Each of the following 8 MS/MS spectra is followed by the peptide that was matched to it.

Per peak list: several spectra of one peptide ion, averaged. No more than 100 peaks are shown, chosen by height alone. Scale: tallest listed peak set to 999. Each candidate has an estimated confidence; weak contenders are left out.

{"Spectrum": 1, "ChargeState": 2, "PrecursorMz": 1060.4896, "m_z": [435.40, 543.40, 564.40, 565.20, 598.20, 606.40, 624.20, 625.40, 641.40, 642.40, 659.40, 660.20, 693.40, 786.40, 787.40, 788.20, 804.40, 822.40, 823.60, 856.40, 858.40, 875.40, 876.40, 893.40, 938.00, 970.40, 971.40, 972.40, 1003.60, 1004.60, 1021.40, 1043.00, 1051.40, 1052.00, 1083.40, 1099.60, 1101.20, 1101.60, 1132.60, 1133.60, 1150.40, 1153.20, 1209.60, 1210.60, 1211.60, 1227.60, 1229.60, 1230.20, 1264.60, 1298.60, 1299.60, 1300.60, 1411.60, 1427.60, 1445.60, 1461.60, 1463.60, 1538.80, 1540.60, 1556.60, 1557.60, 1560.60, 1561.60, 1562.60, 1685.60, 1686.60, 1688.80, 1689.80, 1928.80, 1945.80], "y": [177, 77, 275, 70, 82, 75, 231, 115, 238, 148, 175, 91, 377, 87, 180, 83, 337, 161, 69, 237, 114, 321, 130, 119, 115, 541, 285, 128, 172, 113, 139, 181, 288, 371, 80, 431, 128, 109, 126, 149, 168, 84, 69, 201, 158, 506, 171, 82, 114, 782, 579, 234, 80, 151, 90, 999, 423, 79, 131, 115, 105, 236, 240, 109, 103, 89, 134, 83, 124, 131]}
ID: SGTWQVYAQENYEEFLR (confidence 99%)
Peak labels:
- 435.40: y3 +FLR
- 564.40: y4 +E
- 693.40: y5 +E
- 856.40: y6 +Y
- 970.40: y7 +N
- 1099.60: y8 +E
- 1227.60: y9 +Q
- 1298.60: y10 +A
- 1461.60: y11 +Y
- 1560.60: y12 +V
- 1688.80: y13 +Q
- 938.00: y14(2+) +W
- 659.40: b6
- 822.40: b7 +Y
- 893.40: b8 +A
- 1021.40: b9 +Q
- 1150.40: b10 +E
- 1264.60: b11 +N
- 1427.60: b12 +Y
- 1556.60: b13 +E
- 1685.60: b14 +E
- 1945.80: b16 +FL
- 1209.60: y9-H2O
- 1210.60: y9-NH3
- 543.40: b5-NH3
- 641.40: b6-H2O
- 804.40: b7-H2O
- 875.40: b8-H2O
- 1003.60: b9-H2O
- 1132.60: b10-H2O
- 1133.60: b10-NH3
- 1538.80: b13-H2O
- 1928.80: b16-NH3
- 1051.40: p-H2O(2+)
- 823.60: b7 isotope
- 971.40: y7 isotope
- 1004.60: b9-H2O isotope
- 1211.60: y9-NH3 isotope
- 1299.60: y10 isotope
- 1557.60: b13 isotope
- 1561.60: y12 isotope
- 1686.60: b14 isotope
- 1689.80: y13 isotope

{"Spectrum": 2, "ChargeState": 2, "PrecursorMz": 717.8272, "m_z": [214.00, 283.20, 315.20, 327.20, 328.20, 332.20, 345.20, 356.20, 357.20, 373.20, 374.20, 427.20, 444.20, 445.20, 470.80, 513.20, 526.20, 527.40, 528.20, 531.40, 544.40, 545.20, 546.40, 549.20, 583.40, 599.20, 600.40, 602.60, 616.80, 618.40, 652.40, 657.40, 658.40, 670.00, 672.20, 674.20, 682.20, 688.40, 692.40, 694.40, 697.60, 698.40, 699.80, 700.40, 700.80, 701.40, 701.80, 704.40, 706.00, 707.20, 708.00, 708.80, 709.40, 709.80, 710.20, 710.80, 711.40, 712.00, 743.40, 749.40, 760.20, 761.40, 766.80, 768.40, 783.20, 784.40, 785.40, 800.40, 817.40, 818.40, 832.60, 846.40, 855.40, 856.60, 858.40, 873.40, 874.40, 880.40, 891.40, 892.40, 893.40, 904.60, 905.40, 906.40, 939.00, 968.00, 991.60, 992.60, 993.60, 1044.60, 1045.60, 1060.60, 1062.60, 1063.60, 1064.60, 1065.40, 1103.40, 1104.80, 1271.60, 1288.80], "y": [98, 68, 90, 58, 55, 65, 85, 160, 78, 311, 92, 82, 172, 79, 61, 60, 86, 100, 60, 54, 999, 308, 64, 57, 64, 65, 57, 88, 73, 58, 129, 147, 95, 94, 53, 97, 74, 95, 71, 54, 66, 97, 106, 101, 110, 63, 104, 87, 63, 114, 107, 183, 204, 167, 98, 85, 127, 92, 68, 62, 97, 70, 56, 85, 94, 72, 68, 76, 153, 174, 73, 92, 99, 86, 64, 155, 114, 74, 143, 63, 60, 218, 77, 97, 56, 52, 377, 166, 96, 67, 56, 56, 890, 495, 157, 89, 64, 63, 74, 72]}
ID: WWASSC[Carbamidomethyl]LPDNAK (confidence 99%)
Peak labels:
- 332.20: y3 +NAK
- 544.40: y5 +PD
- 657.40: y6 +L
- 817.40: y7 +C[Carbamidomethyl]
- 904.60: y8 +S
- 991.60: y9 +S
- 1062.60: y10 +A
- 373.20: b2 +WW
- 444.20: b3 +A
- 531.40: b4 +S
- 618.40: b5 +S
- 891.40: b7 +C[Carbamidomethyl]L
- 1103.40: b9 +PD
- 315.20: y3-NH3
- 800.40: y7-NH3
- 1044.60: y10-H2O
- 513.20: b4-H2O
- 873.40: b7-H2O
- 1271.60: b11-NH3
- 345.20: a2
- 708.80: p-H2O(2+)
- 374.20: b2 isotope
- 892.40: b7 isotope
- 905.40: y8 isotope
- 992.60: y9 isotope
- 1063.60: y10 isotope

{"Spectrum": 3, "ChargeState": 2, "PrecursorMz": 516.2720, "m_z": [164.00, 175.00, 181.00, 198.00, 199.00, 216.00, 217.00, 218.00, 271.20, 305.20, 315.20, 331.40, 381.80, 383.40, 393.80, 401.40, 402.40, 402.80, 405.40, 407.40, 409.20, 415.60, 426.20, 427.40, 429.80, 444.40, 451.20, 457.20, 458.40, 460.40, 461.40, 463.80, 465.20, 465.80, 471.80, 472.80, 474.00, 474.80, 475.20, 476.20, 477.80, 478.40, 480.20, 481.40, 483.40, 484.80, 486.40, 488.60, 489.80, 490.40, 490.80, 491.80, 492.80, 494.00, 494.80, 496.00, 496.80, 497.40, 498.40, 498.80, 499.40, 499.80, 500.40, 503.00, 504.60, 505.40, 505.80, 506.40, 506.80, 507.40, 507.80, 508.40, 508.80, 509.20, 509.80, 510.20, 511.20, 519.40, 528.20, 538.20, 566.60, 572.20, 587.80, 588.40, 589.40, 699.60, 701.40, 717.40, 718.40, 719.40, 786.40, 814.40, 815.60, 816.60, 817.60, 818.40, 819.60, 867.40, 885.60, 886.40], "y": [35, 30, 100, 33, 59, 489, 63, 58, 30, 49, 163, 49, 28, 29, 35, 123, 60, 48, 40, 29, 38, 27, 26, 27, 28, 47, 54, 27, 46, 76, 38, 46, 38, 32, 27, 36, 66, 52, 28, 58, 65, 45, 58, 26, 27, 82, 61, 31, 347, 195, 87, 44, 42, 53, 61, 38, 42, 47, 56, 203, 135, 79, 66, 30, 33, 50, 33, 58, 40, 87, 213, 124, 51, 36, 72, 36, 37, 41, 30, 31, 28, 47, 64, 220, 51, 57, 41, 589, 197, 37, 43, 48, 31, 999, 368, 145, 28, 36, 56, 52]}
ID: SQVEQELAK (confidence 99%)
Peak labels:
- 331.40: y3 +LAK
- 460.40: y4 +E
- 588.40: y5 +Q
- 717.40: y6 +E
- 816.60: y7 +V
- 216.00: b2 +SQ
- 315.20: b3 +V
- 444.40: b4 +E
- 701.40: b6 +QE
- 814.40: b7 +L
- 885.60: b8 +A
- 426.20: b4-H2O
- 507.40: p-H2O(2+)
- 589.40: y5 isotope
- 718.40: y6 isotope
- 815.60: b7 isotope
- 817.60: y7 isotope

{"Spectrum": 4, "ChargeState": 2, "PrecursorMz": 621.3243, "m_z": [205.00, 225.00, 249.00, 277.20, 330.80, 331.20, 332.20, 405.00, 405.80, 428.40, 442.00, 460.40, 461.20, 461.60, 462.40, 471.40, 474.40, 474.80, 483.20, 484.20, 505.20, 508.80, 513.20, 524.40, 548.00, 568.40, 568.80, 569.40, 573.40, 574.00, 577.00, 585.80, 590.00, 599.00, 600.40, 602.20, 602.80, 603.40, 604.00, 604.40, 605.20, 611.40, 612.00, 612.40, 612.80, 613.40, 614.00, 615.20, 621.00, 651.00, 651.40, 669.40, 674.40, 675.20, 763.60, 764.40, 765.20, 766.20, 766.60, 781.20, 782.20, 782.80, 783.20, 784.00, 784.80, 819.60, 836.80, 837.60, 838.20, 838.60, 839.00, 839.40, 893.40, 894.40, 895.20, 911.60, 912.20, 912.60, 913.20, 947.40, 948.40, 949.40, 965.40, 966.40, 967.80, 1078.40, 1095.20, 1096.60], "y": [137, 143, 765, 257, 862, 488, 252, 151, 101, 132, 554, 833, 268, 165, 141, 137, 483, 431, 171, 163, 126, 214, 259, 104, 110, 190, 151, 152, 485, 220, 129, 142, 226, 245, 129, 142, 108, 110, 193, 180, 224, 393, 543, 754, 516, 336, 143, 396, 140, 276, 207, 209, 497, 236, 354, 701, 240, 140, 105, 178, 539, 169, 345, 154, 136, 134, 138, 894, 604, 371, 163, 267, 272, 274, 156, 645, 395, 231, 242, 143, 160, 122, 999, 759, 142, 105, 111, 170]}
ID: YLQYTLEPSK (confidence 99%)
Peak labels:
- 331.20: y3 +PSK
- 460.40: y4 +E
- 573.40: y5 +L
- 674.40: y6 +T
- 837.60: y7 +Y
- 965.40: y8 +Q
- 277.20: b2 +YL
- 568.40: b4 +QY
- 669.40: b5 +T
- 911.60: b7 +LE
- 651.40: b5-H2O
- 764.40: b6-H2O
- 893.40: b7-H2O
- 894.40: b7-NH3
- 249.00: a2
- 612.40: p-H2O(2+)
- 461.20: y4 isotope
- 966.40: y8 isotope

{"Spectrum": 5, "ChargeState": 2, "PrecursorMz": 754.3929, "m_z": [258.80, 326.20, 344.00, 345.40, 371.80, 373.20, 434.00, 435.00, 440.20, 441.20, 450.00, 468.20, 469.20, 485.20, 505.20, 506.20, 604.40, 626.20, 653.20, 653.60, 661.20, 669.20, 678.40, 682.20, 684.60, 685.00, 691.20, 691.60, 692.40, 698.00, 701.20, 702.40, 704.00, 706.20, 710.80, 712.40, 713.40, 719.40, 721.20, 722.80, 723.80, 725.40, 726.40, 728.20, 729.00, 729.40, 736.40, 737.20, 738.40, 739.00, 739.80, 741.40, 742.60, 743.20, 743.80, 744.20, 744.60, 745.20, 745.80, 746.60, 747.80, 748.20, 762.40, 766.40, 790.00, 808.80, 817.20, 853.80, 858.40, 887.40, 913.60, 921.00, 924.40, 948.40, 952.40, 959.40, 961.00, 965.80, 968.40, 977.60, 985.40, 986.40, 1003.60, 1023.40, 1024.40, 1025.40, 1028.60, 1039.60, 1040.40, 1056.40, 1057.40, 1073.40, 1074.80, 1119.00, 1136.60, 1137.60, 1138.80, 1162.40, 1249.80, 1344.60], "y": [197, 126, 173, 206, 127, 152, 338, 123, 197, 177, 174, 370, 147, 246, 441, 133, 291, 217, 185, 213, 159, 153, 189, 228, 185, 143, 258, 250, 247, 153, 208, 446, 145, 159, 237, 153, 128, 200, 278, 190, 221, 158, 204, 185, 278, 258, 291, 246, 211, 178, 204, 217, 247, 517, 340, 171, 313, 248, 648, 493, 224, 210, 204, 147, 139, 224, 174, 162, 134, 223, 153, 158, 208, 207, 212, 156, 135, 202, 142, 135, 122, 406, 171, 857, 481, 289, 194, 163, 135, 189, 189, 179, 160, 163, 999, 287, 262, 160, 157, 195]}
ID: SGNIINM[Oxidation]ASVASSIK (confidence 99%)
Peak labels:
- 434.00: y4
- 505.20: y5 +A
- 604.40: y6 +V
- 691.20: y7 +S
- 762.40: y8 +A
- 1023.40: y10 +NM[Oxidation]
- 1136.60: y11 +I
- 1249.80: y12 +I
- 485.20: b5
- 817.20: b8 +NM[Oxidation]A
- 1003.60: b10 +SV
- 468.20: b5-NH3
- 728.20: b7-H2O
- 887.40: b9-NH3
- 985.40: b10-H2O
- 986.40: b10-NH3
- 1056.40: b11-H2O
- 1057.40: b11-NH3
- 1344.60: b14-NH3
- 745.80: p-H2O(2+)
- 435.00: y4 isotope
- 469.20: b5-NH3 isotope
- 506.20: y5 isotope
- 1024.40: y10 isotope
- 1137.60: y11 isotope

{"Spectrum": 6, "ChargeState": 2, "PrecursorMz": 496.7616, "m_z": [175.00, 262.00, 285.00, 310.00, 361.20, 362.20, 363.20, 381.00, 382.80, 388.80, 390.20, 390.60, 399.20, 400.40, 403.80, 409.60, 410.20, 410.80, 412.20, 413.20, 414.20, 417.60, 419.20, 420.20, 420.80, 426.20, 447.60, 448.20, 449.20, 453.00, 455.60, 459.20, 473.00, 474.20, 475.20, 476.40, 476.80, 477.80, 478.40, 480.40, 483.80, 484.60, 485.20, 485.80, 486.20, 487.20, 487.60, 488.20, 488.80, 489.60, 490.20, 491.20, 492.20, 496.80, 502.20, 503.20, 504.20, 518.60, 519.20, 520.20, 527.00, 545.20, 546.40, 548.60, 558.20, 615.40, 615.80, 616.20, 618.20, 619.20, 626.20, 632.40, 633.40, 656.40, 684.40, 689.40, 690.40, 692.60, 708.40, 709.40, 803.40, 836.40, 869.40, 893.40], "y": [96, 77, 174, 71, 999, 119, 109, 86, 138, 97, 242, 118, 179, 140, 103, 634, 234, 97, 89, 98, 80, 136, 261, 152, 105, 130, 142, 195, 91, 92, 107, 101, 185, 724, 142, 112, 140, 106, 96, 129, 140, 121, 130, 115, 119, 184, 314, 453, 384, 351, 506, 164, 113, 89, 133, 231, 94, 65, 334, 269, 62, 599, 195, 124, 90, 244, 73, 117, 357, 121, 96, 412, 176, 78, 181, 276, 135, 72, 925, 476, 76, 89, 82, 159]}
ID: VGQYALGER (confidence 99%)
Peak labels:
- 175.00: y1 +R
- 361.20: y3 +GE
- 474.20: y4 +L
- 545.20: y5 +A
- 708.40: y6 +Y
- 836.40: y7 +Q
- 893.40: y8 +G
- 448.20: b4
- 519.20: b5 +A
- 632.40: b6 +L
- 689.40: b7 +G
- 502.20: b5-NH3
- 487.60: p-H2O(2+)
- 362.20: y3 isotope
- 475.20: y4 isotope
- 633.40: b6 isotope
- 709.40: y6 isotope

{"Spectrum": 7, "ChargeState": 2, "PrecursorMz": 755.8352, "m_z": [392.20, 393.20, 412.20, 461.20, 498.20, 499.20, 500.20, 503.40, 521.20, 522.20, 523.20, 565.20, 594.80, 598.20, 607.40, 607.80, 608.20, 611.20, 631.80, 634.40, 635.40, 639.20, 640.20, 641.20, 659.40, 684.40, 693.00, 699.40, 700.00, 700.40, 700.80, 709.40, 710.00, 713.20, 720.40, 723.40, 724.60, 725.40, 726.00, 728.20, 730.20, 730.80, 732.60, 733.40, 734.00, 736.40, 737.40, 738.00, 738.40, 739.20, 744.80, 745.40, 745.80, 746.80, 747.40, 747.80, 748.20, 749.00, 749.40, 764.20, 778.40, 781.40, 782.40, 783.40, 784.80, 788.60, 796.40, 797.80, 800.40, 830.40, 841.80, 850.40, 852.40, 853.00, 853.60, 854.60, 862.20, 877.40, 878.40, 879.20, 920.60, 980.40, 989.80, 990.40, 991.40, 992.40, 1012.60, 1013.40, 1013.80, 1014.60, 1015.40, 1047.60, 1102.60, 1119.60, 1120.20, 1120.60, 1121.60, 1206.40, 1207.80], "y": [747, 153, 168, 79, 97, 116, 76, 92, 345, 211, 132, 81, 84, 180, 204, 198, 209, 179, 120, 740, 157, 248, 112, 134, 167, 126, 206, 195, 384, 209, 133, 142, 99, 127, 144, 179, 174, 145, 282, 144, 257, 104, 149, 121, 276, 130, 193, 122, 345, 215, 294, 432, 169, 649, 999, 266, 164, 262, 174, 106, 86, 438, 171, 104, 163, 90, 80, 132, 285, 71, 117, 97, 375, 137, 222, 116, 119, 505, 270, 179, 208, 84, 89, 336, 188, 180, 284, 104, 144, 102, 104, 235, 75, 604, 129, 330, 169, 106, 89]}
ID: Q[Gln->pyro-Glu]WNSC[Carbamidomethyl]AFLESSAK (confidence 99%)
Peak labels:
- 392.20: y4
- 521.20: y5 +E
- 634.40: y6 +L
- 781.40: y7 +F
- 852.40: y8 +A
- 1012.60: y9 +C[Carbamidomethyl]
- 607.40: y11(2+) +NS
- 412.20: b3 +Q[Gln->pyro-Glu]WN
- 499.20: b4 +S
- 730.20: b6 +C[Carbamidomethyl]A
- 877.40: b7 +F
- 990.40: b8 +L
- 1206.40: b10 +ES
- 641.20: b5-H2O
- 713.20: b6-NH3
- 1102.60: b9-NH3
- 746.80: p-H2O(2+)
- 393.20: y4 isotope
- 635.40: y6 isotope
- 782.40: y7 isotope
- 878.40: b7 isotope
- 991.40: b8 isotope
- 1013.40: y9 isotope

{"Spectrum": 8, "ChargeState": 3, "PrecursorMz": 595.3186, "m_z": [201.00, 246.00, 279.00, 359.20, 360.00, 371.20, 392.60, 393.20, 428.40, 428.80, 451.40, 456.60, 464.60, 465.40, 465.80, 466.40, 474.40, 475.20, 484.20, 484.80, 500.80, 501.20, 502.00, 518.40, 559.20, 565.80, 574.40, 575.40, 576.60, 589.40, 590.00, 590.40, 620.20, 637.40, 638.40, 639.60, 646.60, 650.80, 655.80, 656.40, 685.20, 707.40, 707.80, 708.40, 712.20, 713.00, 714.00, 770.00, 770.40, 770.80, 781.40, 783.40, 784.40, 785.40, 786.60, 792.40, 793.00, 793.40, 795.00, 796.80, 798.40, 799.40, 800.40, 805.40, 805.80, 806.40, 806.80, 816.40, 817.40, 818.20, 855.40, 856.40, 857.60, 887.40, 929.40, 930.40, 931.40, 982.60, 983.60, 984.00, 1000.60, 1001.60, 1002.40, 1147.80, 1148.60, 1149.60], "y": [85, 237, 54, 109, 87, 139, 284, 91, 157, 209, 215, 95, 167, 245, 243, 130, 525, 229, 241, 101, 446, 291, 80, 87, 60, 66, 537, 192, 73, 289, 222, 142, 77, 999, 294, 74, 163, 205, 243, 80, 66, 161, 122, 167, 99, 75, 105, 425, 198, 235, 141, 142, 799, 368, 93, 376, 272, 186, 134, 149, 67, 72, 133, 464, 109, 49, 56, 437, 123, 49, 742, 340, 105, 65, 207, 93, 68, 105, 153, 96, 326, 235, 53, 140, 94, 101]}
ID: TVGILSNMIAFYDLAR (confidence 99%)
Peak labels:
- 246.00: y2 +AR
- 359.20: y3 +L
- 474.40: y4 +D
- 637.40: y5 +Y
- 784.40: y6 +F
- 855.40: y7 +A
- 428.40: y7(2+)
- 484.80: y8(2+) +I
- 650.80: y11(2+) +SNM
- 707.40: y12(2+) +L
- 792.40: y14(2+) +GI
- 201.00: b2 +TV
- 371.20: b4 +GI
- 484.20: b5 +L
- 685.20: b7 +SN
- 816.40: b8 +M
- 929.40: b9 +I
- 465.40: b9(2+)
- 1000.60: b10 +A
- 500.80: b10(2+)
- 1147.80: b11 +F
- 574.40: b11(2+)
- 655.80: b12(2+) +Y
- 770.00: b14(2+) +DL
- 805.40: b15(2+) +A
- 620.20: y5-NH3
- 798.40: b8-H2O
- 799.40: b8-NH3
- 589.40: p-H2O(3+)
- 475.20: y4 isotope
- 638.40: y5 isotope
- 785.40: y6 isotope
- 817.40: b8 isotope
- 856.40: y7 isotope
- 930.40: b9 isotope
- 1001.60: b10 isotope

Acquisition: The sample is from Danio rerio. Fragmentation technique: CID. Fragment m/z values are accurate only to about 0.5.